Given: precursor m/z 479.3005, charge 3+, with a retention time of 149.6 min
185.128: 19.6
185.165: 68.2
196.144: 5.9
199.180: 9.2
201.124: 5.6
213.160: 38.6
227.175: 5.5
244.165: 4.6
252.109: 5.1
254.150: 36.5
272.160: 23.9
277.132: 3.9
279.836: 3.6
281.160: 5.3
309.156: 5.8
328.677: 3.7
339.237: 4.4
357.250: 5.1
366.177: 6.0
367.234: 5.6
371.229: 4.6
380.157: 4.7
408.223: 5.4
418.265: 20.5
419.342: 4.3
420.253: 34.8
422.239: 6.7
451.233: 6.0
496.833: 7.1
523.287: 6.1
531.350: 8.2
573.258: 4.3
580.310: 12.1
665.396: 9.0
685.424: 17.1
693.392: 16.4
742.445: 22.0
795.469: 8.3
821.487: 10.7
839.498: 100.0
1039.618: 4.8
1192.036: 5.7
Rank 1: VLLASLPGT(-h2o)AITGIK
ID confidence: 0.85
Alternative assignments: none found
Mods: dehydration on T9; Elemental formula: C67H118N16O18; Monoisotopic mass: 1434.8810 Da; Precursor mass error: -0.9 ppm; Intensity explained: 76%; Bonds covered: 7 of 14; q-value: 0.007; Taxon: Chlorobaculum tepidum; Observed mass: 1434.880 Da; Order not shown by the fragments: V1-L2, L3-A4, S5-L6, T9-A10, T12-K15
Identified fragments: 185.128 [int. LA] | 185.165 [a2] | 199.180 [int. LL-CO] | 201.124 [y4-NH3²⁺] | 213.160 [b2] | 227.175 [int. LL] | 254.150 [int. LAS-H2O] | 272.160 [int. LAS] | 309.156 [int. PGT(-h2o)A] | 418.265 [y4] | 420.253 [y9²⁺] | 422.239 [int. PGT(-h2o)AI] | 523.287 [int. PGT(-h2o)AIT] | 531.350 [y5] | 685.424 [y7] | 742.445 [y8] | 821.487 [y9-H2O] | 839.498 [y9] | 1039.618 [y11]

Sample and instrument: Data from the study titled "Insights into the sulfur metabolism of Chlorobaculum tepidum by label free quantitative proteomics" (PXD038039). The sample was taken from Chlorobaculum tepidum TLS. Recorded for this sample: material: whole cell lysate; time: 20 hours post incubation. The proteins underwent trypsin digestion. Precursor fragmentation: HCD.